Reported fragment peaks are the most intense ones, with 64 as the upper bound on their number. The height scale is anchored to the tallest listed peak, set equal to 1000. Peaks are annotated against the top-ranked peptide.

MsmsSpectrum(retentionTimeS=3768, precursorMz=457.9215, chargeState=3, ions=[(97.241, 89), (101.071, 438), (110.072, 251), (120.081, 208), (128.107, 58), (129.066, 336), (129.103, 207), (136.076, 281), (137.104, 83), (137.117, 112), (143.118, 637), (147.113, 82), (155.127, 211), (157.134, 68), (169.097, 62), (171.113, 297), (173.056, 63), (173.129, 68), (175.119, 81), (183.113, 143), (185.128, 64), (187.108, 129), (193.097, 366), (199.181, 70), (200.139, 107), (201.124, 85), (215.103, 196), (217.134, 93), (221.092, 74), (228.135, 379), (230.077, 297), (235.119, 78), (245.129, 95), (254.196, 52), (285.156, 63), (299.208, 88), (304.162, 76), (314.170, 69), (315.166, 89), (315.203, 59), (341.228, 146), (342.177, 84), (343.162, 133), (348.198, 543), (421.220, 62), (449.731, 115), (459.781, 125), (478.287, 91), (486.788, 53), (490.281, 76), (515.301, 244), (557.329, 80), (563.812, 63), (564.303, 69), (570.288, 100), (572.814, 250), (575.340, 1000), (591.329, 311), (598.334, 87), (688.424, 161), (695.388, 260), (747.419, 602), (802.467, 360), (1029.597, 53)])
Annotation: [(155.127, "y1 +K(+8.01)"), (254.196, "y2 +V"), (341.228, "y3 +S"), (478.287, "y4 +H"), (575.340, "y5 +P"), (688.424, "y6 +I"), (802.467, "y7 +N"), (486.788, "y9^2 +GL"), (1029.597, "y10 +G"), (515.301, "y10^2"), (572.814, "y11^2 +D"), (129.066, "b2 +GA"), (228.135, "b3 +V"), (343.162, "b4 +D"), (570.288, "b7 +GGL"), (137.117, "y1-18"), (557.329, "y5-18"), (563.812, "y11-18^2"), (564.303, "y11-17^2"), (101.071, "a2"), (200.139, "a3"), (315.166, "a4"), (143.118, "internal-AV-28"), (169.097, "internal-SV-18"), (171.113, "internal-AV"), (173.056, "internal-DG"), (187.108, "internal-SV"), (215.103, "internal-VD"), (230.077, "internal-DGG"), (235.119, "internal-PH"), (285.156, "internal-GLN"), (342.177, "internal-GGLN"), (421.220, "internal-PHSV"), (110.072, "imm. H")]
Leading candidate: GAVDGGLNIPHSVK(+8.01)
Certainty: confident
Source protein: Large ribosomal subunit protein uL18 (RpL5, Q9W5R8) | Position in protein: 165-178 | Measured neutral mass: 1370.743 Da | Order not shown by the fragments: G1-A2, G6-L7

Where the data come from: Organism of origin: Drosophila melanogaster. Sample conditions: strain: S2R+; material: cells; silac mix: Hakai knockdown (heavy) vs lacZ control knockdown (light), forward. Digestion protease: trypsin. MS/MS on Q Exactive Plus, fragmentation by HCD.